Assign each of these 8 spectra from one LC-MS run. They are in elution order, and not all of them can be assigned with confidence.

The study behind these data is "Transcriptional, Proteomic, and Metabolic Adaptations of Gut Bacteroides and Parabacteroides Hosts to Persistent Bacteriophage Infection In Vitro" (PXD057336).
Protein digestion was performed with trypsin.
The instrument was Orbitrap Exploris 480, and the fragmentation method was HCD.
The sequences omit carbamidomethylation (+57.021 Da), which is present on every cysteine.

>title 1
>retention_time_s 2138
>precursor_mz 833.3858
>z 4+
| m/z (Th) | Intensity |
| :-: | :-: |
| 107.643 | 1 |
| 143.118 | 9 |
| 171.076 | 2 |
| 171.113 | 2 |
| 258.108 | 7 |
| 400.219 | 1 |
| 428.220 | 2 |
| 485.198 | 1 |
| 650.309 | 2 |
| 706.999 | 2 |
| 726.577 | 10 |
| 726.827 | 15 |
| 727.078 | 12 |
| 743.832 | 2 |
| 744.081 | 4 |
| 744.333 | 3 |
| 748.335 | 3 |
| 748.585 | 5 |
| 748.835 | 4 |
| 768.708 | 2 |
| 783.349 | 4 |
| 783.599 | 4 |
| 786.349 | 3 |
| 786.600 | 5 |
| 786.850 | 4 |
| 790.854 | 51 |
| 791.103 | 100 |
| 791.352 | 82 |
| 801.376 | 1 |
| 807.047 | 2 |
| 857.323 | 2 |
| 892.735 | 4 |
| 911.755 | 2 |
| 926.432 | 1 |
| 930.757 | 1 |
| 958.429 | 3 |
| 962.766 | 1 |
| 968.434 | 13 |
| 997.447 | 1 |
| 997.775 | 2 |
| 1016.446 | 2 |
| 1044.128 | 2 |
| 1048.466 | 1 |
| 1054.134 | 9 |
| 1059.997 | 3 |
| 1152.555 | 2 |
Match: unidentified

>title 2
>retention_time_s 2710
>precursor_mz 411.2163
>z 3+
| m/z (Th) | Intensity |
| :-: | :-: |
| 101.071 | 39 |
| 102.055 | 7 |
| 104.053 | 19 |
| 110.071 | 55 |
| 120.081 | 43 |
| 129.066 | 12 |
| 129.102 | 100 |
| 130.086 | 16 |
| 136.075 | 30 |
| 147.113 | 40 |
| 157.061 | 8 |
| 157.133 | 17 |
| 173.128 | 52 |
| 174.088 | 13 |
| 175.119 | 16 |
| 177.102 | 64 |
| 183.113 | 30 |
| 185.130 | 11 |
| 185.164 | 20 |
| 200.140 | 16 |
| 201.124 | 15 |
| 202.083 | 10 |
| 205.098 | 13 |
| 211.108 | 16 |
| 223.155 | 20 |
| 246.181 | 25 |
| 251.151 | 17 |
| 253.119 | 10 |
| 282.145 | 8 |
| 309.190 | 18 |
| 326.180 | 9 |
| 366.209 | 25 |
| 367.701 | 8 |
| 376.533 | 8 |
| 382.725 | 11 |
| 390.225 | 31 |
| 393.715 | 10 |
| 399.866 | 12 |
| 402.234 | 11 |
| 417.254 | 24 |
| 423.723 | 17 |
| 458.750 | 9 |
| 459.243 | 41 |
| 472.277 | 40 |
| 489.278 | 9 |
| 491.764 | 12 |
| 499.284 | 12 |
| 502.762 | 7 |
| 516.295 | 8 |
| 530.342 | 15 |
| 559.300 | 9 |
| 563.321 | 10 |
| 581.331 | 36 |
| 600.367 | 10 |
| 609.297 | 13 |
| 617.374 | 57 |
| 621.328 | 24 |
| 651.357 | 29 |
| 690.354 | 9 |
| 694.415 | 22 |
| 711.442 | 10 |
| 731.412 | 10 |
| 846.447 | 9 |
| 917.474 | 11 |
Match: NSLLNEWIDK
Assignment confidence: 0.65
Lower-ranked matches: -
Matched peaks: 102.055 E immonium, 129.102 y1-H2O, 130.086 y1-NH3, 147.113 y1, 174.088 a2, 202.083 b2, 459.243 y7 2+, 559.300 y9 2+, 690.354 y5, 917.474 y7

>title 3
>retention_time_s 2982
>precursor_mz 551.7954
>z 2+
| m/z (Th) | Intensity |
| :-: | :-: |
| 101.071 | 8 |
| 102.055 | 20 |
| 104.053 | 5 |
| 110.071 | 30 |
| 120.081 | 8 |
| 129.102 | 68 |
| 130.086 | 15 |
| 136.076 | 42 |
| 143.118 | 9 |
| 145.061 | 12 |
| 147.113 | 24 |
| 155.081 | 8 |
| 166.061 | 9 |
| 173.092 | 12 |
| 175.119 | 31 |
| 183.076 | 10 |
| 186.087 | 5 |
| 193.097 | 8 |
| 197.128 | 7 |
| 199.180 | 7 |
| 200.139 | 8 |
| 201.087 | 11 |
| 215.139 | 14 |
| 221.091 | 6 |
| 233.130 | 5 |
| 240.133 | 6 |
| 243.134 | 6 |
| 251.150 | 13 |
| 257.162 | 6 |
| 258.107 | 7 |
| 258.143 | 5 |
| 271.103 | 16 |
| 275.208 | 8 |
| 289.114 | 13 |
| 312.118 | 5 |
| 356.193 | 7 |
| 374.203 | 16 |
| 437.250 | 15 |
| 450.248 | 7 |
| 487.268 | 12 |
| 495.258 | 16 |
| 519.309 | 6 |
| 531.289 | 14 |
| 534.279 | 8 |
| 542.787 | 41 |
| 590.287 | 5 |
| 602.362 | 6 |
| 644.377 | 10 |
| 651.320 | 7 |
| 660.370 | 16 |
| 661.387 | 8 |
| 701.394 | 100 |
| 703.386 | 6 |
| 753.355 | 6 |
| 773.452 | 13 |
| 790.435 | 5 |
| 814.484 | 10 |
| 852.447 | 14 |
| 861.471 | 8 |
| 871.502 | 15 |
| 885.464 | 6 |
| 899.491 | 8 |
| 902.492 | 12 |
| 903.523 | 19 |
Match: SGSGIGLEQVR
Assignment confidence: 0.65
Lower-ranked matches: SGSGIGLENLR (prob. 0.30)
Matched peaks, assuming the first: 101.071 Q immonium, 102.055 E immonium, 145.061 b2, 175.119 y1, 240.133 int(SGI-H2O), 257.162 y2-NH3, 258.143 int(SGI), 271.103 b4-H2O, 289.114 b4, 531.289 y4, 542.787 prec-H2O 2+, 644.377 y5, 701.394 y6, 814.484 y7, 871.502 y8

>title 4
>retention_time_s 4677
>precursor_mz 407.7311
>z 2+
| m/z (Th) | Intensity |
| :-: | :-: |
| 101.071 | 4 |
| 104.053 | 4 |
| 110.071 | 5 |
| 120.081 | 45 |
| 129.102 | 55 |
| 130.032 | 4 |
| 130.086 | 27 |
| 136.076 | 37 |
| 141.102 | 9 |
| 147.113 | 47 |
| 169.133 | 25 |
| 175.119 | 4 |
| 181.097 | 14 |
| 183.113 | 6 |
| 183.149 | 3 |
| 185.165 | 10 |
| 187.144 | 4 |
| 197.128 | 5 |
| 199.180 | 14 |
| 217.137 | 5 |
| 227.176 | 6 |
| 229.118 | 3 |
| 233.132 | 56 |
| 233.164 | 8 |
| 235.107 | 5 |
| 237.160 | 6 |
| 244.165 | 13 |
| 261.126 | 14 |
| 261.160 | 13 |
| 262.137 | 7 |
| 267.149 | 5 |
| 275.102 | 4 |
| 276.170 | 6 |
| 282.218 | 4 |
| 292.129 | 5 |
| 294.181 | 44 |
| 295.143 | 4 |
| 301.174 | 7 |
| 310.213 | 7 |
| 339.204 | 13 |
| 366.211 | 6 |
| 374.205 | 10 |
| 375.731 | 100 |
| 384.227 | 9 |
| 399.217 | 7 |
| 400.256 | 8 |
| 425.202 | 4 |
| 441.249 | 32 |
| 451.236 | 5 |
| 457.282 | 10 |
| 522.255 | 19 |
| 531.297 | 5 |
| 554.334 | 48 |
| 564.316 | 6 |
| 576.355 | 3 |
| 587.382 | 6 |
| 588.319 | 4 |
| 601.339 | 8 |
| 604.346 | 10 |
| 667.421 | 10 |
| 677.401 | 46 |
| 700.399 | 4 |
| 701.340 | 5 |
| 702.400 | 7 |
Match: none found

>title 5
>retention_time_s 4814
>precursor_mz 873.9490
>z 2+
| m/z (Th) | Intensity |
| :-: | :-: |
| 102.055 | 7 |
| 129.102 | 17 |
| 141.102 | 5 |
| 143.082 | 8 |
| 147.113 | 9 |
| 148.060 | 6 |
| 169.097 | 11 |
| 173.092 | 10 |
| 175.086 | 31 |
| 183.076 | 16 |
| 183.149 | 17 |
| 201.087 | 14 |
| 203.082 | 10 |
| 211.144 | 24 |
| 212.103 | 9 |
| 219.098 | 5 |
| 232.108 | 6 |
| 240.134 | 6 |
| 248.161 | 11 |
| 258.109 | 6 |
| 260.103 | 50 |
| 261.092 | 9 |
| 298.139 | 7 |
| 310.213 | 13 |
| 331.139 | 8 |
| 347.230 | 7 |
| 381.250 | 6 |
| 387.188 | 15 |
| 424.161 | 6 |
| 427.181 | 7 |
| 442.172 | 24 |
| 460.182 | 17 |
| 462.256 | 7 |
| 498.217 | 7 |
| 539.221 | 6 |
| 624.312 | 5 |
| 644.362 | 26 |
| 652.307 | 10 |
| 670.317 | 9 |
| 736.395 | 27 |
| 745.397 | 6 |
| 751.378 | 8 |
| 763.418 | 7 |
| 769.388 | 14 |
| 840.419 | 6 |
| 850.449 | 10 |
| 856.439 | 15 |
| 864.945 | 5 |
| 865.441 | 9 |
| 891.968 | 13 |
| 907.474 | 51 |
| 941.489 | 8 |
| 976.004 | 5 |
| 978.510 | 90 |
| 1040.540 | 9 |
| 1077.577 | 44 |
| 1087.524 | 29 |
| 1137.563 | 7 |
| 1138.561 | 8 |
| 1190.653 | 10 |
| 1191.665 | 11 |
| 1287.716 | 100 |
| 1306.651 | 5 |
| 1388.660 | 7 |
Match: no reliable match

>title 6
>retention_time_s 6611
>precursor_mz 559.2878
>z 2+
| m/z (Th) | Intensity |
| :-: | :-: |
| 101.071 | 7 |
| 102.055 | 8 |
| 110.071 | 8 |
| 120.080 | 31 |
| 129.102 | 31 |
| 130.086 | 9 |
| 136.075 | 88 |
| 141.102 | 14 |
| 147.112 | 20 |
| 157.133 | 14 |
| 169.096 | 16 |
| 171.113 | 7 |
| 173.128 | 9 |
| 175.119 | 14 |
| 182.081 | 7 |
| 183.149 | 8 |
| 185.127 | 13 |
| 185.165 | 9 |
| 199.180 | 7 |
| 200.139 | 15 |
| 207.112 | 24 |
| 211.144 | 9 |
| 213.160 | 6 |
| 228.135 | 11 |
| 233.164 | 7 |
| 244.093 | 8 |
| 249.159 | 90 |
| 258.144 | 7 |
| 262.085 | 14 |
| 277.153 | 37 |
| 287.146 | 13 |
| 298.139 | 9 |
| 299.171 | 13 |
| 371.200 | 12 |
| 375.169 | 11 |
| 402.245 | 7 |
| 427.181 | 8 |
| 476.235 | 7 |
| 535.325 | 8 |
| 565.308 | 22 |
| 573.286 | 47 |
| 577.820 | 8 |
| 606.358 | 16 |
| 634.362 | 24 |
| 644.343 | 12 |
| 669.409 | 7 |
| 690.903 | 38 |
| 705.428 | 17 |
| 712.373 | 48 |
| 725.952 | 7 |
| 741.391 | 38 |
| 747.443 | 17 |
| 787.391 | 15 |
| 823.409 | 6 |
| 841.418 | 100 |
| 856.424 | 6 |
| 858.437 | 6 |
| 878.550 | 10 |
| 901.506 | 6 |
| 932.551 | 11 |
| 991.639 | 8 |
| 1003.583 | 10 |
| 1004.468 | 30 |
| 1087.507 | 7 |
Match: LYEFYQVR
Assignment confidence: 0.95
Lower-ranked matches: -
Matched peaks: 101.071 Q immonium, 102.055 E immonium, 120.080 F immonium, 136.075 Y immonium, 175.119 y1, 200.139 int(QV-CO), 228.135 int(QV), 249.159 a2, 277.153 b2, 402.245 y3, 565.308 y4, 712.373 y5, 823.409 y6-H2O, 841.418 y6
Looks chimeric with: IANLVAFLQK/2 at m/z 558.84, with 147.112 y1, 185.127 b2, 299.171 b3, 535.325 y4, 606.358 y5, 705.428 y6, 932.551 y8

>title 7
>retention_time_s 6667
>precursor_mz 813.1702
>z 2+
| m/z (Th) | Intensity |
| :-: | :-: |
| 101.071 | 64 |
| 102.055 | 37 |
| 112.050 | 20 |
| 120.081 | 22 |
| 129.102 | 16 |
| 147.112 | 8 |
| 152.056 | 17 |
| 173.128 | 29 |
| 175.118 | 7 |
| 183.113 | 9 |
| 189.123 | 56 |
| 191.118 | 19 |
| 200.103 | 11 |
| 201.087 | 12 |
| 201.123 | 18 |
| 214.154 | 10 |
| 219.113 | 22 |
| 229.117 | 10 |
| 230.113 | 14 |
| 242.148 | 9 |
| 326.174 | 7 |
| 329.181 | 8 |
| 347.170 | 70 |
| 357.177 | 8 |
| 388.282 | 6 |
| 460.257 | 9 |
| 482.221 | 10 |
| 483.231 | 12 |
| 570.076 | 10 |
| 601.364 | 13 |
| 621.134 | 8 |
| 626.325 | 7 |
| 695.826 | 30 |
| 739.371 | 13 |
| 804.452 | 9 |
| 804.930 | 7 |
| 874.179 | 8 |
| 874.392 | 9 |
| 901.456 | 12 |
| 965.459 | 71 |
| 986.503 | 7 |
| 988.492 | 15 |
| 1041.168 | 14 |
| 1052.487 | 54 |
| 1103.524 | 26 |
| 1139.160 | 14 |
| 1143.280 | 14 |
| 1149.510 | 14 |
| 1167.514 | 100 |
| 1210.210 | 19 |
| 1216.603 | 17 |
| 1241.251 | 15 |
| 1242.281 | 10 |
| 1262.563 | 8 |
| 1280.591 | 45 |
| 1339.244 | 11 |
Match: no reliable match
Some peaks fit a peptide that may have been co-isolated: FAQIDSPESGIM[Oxidation]TSK/2 at m/z 813.89, with 147.112 y1, 219.113 b2, 347.170 b3, 460.257 b4, 965.459 y9, 1052.487 y10, 1167.514 y11

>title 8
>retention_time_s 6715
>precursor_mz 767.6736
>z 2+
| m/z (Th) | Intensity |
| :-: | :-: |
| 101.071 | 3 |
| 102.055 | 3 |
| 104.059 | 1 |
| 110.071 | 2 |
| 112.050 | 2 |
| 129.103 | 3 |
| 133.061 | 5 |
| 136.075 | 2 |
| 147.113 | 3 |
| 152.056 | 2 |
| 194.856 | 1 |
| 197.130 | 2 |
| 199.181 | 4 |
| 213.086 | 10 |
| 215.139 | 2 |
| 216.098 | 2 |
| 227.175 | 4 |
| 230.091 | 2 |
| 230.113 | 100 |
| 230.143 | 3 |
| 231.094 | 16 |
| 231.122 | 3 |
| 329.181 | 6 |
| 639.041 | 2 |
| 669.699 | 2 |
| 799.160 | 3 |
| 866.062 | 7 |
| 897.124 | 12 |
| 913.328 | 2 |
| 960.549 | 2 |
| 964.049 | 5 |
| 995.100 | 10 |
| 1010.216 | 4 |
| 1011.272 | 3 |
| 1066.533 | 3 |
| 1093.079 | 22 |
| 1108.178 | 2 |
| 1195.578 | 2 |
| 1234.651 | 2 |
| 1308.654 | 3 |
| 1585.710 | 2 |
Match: unassigned